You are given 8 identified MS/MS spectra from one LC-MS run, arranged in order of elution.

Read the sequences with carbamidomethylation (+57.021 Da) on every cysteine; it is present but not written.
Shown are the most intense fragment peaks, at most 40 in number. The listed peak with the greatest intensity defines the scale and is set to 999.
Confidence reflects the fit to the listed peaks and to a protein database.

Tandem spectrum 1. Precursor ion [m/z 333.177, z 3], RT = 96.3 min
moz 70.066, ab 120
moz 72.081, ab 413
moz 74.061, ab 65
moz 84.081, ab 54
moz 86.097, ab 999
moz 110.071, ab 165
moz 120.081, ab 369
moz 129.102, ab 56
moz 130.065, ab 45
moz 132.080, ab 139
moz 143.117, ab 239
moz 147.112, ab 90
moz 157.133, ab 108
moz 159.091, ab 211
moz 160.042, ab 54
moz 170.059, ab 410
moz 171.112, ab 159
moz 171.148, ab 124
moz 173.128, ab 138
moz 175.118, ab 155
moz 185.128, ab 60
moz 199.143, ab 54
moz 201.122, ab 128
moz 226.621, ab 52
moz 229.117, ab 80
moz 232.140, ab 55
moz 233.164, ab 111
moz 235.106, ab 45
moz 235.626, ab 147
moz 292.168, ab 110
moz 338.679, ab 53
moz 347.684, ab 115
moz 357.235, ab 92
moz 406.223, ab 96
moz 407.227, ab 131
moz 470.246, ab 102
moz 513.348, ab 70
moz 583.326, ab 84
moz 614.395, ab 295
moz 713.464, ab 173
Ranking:
1) WVELHTGR, 0.98
PTMs: none
Calculated mass: 996.5141 Da
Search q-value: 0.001
Observed mass: 996.509 Da
Peak annotations: y1 +R (175.118), y2 +G (232.140), y4 +HT (470.246), y4++ (235.626), y5 +L (583.326), y5++ (292.168), y7++ +VE (406.223), y4-H2O++ (226.621), y6-H2O++ (347.684), internal-VE-CO (201.122), internal-VE (229.117), imm(V) (72.081), imm(T) (74.061), imm(L/I) (86.097), imm(H) (110.071), imm(W) (159.091)

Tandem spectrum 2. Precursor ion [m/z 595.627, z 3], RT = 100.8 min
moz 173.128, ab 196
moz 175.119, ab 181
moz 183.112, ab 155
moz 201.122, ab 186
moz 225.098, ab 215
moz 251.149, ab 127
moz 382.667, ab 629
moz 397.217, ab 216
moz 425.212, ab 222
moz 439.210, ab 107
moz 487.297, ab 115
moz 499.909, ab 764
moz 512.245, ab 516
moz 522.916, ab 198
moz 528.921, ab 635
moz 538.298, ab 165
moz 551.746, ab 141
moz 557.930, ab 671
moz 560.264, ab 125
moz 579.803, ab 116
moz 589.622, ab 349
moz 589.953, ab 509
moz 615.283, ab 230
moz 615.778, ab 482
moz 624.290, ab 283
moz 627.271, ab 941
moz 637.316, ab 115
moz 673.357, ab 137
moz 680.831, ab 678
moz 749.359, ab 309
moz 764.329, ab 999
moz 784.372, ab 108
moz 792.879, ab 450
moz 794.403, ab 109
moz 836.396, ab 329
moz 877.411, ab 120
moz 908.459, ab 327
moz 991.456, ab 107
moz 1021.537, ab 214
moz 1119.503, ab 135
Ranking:
1) LSSHLQQNIHDYSSR, 0.99
PTMs: none
Calculated mass: 1783.8602 Da
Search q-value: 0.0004
Observed mass: 1783.859 Da
Peak annotations: y1 +R (175.119), y4 +YSS (512.245), y5 +D (627.271), y6 +H (764.329), y6++ (382.667), y7 +I (877.411), y7++ (439.210), y8 +N (991.456), y9 +Q (1119.503), y9++ (560.264), y10++ +Q (624.290), y11++ +L (680.831), y12++ +H (749.359), y12+++ (499.909), y13++ +S (792.879), y13+++ (528.921), y14++ +S (836.396), y14+++ (557.930), b2 +LS (201.122), b4 +SH (425.212), b5 +L (538.298), b7 +QQ (794.403), b8 +N (908.459), b9 +I (1021.537), b10++ +H (579.803), b11++ +D (637.316), y9-NH3++ (551.746), y10-H2O++ (615.283), y10-NH3++ (615.778), y13-NH3++ (784.372), b2-H2O (183.112), a2 (173.128), a4 (397.217), parent-H2O+++ (589.622), parent-NH3+++ (589.953), internal-SH (225.098), internal-HL (251.149)

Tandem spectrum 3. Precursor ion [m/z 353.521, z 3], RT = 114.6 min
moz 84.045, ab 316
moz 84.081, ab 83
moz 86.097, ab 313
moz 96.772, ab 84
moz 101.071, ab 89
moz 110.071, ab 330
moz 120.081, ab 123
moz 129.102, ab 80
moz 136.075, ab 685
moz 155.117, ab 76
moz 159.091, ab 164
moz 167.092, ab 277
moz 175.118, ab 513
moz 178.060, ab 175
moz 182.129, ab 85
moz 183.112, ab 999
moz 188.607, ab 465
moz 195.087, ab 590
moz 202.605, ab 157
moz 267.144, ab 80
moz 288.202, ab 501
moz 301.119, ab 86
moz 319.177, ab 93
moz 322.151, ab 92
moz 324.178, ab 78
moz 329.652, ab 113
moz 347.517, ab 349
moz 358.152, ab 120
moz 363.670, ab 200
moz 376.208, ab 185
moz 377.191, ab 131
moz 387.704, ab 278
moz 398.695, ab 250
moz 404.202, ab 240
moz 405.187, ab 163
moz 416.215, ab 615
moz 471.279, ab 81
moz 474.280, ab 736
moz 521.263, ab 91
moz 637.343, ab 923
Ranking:
1) QVGHYWLR, 0.99
PTMs: none
Calculated mass: 1057.5457 Da
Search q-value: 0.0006
Observed mass: 1057.541 Da
Peak annotations: y1 +R (175.118), y2 +L (288.202), y3 +W (474.280), y4 +Y (637.343), y4++ (319.177), y5++ +H (387.704), y6++ +G (416.215), b3-H2O (267.144), b4-H2O (404.202), b4-NH3 (405.187), b4-H2O++ (202.605), a1 (101.071), parent-H2O+++ (347.517), internal-GH-CO (167.092), internal-GH (195.087), internal-GHY (358.152), imm(Q-NH3) (84.045), imm(L/I) (86.097), imm(H) (110.071), imm(Y) (136.075), imm(W) (159.091)

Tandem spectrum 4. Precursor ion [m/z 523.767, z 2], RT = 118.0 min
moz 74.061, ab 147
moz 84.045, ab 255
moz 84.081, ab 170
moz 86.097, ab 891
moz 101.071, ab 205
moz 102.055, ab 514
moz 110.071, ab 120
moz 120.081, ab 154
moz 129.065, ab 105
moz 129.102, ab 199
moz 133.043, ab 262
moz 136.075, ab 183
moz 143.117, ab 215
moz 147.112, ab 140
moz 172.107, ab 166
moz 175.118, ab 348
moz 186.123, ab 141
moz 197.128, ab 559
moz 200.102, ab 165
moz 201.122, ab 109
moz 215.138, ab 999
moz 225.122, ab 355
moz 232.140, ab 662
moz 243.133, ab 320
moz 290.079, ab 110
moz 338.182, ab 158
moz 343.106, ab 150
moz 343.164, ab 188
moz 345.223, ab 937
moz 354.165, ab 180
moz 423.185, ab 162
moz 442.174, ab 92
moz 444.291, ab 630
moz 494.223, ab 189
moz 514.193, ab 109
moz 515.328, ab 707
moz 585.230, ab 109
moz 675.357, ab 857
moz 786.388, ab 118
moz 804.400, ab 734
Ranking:
1) ELECAVLGR, 0.99
PTMs: only the fixed ones
Calculated mass: 1045.5226 Da
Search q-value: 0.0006
Observed mass: 1045.519 Da
Peak annotations: y1 +R (175.118), y2 +G (232.140), y3 +L (345.223), y4 +V (444.291), y5 +A (515.328), y6 +C (675.357), y6++ (338.182), y7 +E (804.400), b2 +EL (243.133), y7-H2O (786.388), b2-H2O (225.122), b3-H2O (354.165), b4-H2O (514.193), b5-H2O (585.230), a1 (102.055), a2 (215.138), internal-EC (290.079), imm(E-H2O) (84.045), imm(L/I) (86.097), imm(C(cam)) (133.043)

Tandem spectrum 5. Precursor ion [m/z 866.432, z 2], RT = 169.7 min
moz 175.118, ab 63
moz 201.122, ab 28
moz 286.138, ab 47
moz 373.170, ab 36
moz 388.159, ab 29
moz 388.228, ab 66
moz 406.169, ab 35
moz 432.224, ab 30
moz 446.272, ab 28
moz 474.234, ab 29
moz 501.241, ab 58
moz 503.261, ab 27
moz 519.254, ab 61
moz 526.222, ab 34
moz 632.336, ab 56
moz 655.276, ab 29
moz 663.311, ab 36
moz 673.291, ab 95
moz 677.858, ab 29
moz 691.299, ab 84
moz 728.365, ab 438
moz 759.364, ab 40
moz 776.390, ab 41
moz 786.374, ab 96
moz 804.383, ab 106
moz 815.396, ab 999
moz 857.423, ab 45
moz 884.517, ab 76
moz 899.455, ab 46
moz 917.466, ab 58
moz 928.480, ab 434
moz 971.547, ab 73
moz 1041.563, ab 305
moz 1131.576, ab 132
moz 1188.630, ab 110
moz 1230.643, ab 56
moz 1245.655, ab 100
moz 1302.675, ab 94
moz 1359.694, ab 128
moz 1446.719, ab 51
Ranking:
1) AGVGGCVCSPLEVASLR, 0.90
PTMs: only the fixed ones
Calculated mass: 1730.8444 Da
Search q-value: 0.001
Observed mass: 1730.849 Da
Peak annotations: y1 +R (175.118), y4 +ASL (446.272), y8 (884.517), y9 +S (971.547), y10 +C (1131.576), y11 +V (1230.643), parent-H2O++ (857.423)

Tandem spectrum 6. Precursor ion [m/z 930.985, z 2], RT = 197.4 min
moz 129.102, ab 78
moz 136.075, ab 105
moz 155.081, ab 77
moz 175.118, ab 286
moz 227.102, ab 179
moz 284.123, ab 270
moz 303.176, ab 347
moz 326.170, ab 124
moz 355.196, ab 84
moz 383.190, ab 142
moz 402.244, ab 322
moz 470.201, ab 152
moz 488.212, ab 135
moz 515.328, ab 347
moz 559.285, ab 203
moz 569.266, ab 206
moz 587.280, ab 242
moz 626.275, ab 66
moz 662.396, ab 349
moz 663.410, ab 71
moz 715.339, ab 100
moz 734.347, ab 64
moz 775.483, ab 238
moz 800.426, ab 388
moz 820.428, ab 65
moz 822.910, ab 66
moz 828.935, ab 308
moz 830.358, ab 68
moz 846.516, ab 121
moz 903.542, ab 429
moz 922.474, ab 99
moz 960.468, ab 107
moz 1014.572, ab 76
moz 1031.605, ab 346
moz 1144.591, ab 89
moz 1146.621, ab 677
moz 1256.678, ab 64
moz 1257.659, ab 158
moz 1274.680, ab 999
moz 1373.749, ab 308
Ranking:
1) GFGPEVQDQGALFLVQR, 0.99
PTMs: none
Calculated mass: 1859.9530 Da
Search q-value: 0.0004
Observed mass: 1859.955 Da
Peak annotations: y1 +R (175.118), y2 +Q (303.176), y3 +V (402.244), y4 +L (515.328), y5 +F (662.396), y6 +L (775.483), y7 +A (846.516), y8 +G (903.542), y9 +Q (1031.605), y10 +D (1146.621), y11 +Q (1274.680), y12 +V (1373.749), y14++ +PE (800.426), y15++ +G (828.935), b5 (488.212), b6 +V (587.280), b7 +Q (715.339), b8 +D (830.358), y9-NH3 (1014.572), y11-H2O (1256.678), y11-NH3 (1257.659), y15-NH3++ (820.428), b5-H2O (470.201), b6-H2O (569.266), a6 (559.285), parent-NH3++ (922.474), internal-GP (155.081), internal-PE (227.102), internal-GPE (284.123), internal-PEV (326.170), internal-GPEV (383.190)

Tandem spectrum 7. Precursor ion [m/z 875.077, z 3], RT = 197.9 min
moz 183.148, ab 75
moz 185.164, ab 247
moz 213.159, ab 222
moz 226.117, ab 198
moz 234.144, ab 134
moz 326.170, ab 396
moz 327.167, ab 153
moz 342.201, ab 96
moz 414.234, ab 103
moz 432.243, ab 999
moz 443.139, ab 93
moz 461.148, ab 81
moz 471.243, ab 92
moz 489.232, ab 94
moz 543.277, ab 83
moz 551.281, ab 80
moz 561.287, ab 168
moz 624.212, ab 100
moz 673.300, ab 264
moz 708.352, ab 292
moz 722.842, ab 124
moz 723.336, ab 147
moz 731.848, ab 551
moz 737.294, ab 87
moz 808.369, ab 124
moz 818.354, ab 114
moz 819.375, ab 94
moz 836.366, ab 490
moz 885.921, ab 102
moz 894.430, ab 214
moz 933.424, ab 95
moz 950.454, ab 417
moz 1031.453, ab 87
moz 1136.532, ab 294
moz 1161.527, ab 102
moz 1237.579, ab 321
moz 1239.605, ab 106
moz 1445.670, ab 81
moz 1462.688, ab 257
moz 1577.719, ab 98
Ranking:
1) IVEESDYPIDPQTWNQFEPTSK, 0.99
PTMs: none
Calculated mass: 2622.2126 Da
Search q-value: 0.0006
Observed mass: 2622.209 Da
Peak annotations: y2 +SK (234.144), y4 +PT (432.243), y5 +E (561.287), y6 +F (708.352), y8 +NQ (950.454), y9 +W (1136.532), y10 +T (1237.579), y12 +PQ (1462.688), y12++ (731.848), y13 +D (1577.719), y15++ +PI (894.430), b2 +IV (213.159), b3 +E (342.201), b4 +E (471.243), b6 +SD (673.300), b7 +Y (836.366), b8 +P (933.424), b10 +ID (1161.527), y4-H2O (414.234), y5-H2O (543.277), y12-NH3 (1445.670), y12-H2O++ (722.842), y12-NH3++ (723.336), y15-NH3++ (885.921), b7-H2O (818.354), a2 (185.164), a7 (808.369), internal-PQ (226.117), internal-PID (326.170), internal-PQT (327.167), internal-EESD (461.148), internal-DYPI (489.232), internal-PIDPQ (551.281)

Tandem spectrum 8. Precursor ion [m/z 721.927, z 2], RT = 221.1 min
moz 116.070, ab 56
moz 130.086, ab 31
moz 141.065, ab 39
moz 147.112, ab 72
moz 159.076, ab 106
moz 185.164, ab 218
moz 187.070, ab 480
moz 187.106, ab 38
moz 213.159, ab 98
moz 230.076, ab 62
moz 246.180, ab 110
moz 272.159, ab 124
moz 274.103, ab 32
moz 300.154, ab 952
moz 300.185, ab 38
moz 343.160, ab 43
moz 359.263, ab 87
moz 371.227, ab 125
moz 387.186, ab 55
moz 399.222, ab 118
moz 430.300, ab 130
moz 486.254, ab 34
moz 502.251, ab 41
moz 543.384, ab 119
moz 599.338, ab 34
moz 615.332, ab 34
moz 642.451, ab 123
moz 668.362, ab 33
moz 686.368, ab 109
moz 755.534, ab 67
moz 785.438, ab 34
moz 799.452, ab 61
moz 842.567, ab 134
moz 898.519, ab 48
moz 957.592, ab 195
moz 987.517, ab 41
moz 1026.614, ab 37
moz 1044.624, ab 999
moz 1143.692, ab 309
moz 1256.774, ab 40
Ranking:
1) GELVSDSLVLAIVK, 0.99
PTMs: none
Calculated mass: 1441.8392 Da
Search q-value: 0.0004
Observed mass: 1441.839 Da
Peak annotations: y1 +K (147.112), y2 +V (246.180), y3 +I (359.263), y4 +A (430.300), y5 +L (543.384), y6 +V (642.451), y7 +L (755.534), y8 +S (842.567), y9 +D (957.592), y10 +S (1044.624), y11 +V (1143.692), y12 +L (1256.774), b2 +GE (187.070), b3 +L (300.154), b4 +V (399.222), b5 +S (486.254), y1-NH3 (130.086), y10-H2O (1026.614), a2 (159.076), a3 (272.159), a4 (371.227), internal-LV-CO (185.164), internal-VS (187.106), internal-LV (213.159)

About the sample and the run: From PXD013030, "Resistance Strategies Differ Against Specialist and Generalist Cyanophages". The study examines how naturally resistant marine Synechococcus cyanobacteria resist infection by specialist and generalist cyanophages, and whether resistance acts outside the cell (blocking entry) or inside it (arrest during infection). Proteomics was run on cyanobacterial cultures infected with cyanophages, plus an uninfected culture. The proteins underwent trypsin digestion. Fragmentation: HCD; instrument: Q Exactive.